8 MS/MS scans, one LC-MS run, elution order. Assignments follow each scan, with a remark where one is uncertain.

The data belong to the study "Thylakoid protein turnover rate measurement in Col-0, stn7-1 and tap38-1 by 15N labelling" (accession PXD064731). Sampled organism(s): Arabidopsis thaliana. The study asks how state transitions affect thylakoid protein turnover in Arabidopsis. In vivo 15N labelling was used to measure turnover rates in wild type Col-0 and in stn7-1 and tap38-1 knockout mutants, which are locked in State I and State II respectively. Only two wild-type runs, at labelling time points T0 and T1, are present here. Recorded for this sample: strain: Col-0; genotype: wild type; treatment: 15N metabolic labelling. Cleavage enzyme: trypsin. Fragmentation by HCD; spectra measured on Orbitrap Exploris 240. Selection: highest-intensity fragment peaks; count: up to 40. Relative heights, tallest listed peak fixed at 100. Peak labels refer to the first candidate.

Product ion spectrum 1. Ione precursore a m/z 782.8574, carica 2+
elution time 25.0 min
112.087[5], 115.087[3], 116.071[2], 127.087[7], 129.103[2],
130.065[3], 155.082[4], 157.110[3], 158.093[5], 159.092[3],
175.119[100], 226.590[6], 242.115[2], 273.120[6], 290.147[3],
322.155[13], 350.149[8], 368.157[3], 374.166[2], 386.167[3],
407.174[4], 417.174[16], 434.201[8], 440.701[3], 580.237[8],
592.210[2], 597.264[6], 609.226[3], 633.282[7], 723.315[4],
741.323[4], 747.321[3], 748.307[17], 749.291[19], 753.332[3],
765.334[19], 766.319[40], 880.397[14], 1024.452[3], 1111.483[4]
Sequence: none found
Precursor neutral mass: 1563.700 Da

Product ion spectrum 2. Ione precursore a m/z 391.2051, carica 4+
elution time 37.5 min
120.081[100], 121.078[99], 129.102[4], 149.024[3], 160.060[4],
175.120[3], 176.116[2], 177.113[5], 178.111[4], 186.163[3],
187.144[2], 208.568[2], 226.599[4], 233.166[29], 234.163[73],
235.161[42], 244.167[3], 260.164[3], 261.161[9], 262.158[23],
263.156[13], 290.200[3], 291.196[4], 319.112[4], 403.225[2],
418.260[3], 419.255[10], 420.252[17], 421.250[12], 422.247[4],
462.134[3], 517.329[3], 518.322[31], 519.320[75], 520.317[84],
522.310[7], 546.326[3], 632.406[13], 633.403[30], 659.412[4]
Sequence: unassigned
Precursor neutral mass: 1560.791 Da

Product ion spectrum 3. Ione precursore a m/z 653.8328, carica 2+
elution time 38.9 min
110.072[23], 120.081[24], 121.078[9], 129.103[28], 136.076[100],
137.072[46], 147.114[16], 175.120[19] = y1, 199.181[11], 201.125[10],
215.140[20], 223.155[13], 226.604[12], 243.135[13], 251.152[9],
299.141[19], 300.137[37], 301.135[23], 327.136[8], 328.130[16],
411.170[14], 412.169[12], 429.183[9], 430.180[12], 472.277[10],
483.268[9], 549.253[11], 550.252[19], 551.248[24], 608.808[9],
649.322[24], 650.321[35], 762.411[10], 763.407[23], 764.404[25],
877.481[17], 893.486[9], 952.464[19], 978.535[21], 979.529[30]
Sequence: KDC[Carbamidomethyl]RVSLEGSR (0.50); alternatively LDESVLWTESK (0.15)
The fragments do not clearly separate these candidates.
Precursor neutral mass: 1305.651 Da

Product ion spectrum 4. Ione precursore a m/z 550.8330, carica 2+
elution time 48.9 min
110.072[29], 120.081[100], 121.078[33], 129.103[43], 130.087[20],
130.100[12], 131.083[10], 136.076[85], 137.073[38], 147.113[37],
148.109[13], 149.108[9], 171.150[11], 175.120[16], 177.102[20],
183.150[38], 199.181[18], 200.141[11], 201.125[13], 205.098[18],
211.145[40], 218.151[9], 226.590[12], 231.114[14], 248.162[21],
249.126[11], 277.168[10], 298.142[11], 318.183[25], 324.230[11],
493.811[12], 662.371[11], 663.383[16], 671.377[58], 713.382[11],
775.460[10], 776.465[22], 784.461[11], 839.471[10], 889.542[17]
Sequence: no peptide assigned
Precursor neutral mass: 1099.651 Da

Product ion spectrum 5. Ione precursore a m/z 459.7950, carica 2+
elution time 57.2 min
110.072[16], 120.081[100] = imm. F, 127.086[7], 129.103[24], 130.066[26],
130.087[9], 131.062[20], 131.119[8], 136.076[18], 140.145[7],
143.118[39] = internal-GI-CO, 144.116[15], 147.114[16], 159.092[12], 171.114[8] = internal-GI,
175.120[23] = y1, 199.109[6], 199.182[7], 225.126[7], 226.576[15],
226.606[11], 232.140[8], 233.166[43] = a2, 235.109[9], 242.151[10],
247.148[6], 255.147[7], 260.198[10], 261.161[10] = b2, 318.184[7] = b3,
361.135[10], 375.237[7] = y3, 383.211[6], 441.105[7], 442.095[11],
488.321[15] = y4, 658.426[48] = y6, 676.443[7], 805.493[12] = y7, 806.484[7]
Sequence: LFGIISIR (0.90)
Modified residues: none | Calculated mass: 917.5698 Da | Bonds covered: 6 of 7 | Precursor neutral mass: 917.575 Da | Order not shown by the fragments: S6-I7

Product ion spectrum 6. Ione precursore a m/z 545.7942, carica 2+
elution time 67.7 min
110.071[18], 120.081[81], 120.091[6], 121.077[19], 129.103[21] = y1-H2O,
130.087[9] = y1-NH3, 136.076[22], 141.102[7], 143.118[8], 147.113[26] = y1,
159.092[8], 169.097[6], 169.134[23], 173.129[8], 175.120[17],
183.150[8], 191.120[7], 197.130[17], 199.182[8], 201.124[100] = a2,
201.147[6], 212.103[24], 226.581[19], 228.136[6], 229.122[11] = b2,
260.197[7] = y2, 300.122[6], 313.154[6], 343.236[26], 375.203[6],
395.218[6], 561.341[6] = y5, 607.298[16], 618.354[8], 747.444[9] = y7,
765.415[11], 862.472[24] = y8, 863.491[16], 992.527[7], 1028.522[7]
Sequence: DIDSVMGLLK (0.85)
Modified residues: none | Calculated mass: 1089.5740 Da | Bonds covered: 5 of 9 | Precursor neutral mass: 1089.574 Da | Order not shown by the fragments: D1-I2, S4-V5, M6-L8

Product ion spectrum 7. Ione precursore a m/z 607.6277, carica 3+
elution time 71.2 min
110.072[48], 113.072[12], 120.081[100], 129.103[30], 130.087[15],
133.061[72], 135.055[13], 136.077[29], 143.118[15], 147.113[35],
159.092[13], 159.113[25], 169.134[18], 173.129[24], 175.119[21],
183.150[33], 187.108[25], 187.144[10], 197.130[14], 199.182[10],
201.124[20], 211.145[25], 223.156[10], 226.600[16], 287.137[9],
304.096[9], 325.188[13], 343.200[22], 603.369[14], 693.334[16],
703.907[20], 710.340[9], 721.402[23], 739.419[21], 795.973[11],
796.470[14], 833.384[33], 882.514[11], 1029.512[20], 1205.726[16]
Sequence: unknown
Precursor neutral mass: 1819.861 Da

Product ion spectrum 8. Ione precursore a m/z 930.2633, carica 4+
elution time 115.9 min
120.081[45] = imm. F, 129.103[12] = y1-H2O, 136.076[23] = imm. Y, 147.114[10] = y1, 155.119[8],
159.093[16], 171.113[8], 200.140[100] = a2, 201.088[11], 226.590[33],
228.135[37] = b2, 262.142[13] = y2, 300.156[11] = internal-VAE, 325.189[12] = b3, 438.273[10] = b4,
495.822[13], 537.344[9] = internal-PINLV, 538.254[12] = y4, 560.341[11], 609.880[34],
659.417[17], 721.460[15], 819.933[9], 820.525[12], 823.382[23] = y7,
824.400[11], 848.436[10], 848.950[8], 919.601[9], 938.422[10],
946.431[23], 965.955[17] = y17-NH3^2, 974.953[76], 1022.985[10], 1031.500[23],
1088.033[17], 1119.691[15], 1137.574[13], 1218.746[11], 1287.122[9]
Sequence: NIPINLVLAVVAEVVLLGGAEYYRITNGLDFEDK (0.60)
Precursor neutral mass: 3717.024 Da